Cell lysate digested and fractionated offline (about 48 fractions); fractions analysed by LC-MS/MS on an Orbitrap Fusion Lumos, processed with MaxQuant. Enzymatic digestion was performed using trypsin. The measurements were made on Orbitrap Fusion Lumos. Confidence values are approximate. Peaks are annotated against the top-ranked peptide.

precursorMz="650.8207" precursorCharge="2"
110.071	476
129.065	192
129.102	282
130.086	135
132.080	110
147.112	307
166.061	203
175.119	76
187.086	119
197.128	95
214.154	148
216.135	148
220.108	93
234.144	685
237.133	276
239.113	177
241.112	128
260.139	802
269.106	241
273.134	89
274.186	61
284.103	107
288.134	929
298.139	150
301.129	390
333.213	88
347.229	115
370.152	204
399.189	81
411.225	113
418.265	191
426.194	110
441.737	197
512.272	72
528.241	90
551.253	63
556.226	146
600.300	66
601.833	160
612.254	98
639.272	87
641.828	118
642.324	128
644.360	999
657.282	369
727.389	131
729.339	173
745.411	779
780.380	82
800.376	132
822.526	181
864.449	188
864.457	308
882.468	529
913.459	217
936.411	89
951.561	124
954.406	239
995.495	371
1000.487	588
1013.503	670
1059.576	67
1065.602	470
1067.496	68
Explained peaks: 147.112 (y1 +K) | 234.144 (y2 +S) | 347.229 (y3 +L) | 418.265 (y4 +A) | 644.360 (y6 +PE) | 745.411 (y7 +T) | 882.468 (y8 +H) | 441.737 (y8++) | 1013.503 (y9 +M) | 600.300 (y10++ +W) | 288.134 (b2 +TW) | 556.226 (b4 +MH) | 657.282 (b5 +T) | 954.406 (b8 +PEA) | 1067.496 (b9 +L) | 129.102 (y1-H2O) | 130.086 (y1-NH3) | 216.135 (y2-H2O) | 727.389 (y7-H2O) | 864.457 (y8-H2O) | 995.495 (y9-H2O) | 639.272 (b5-H2O) | 936.411 (b8-H2O) | 260.139 (a2) | 528.241 (a4) | 239.113 (internal HT) | 241.112 (internal MH-CO) | 269.106 (internal MH) | 298.139 (internal PEA) | 370.152 (internal MHT) | 399.189 (internal TPEA) | 411.225 (internal PEAL) | 110.071 (H immonium)
Interpretation: TWMHTPEALSK (confidence 99%)
Mods: none; Chemical formula: C58H89N15O17S; Bond coverage: 9 of 10; Measured neutral mass: 1299.627 Da; Order taken from the database: P6-E7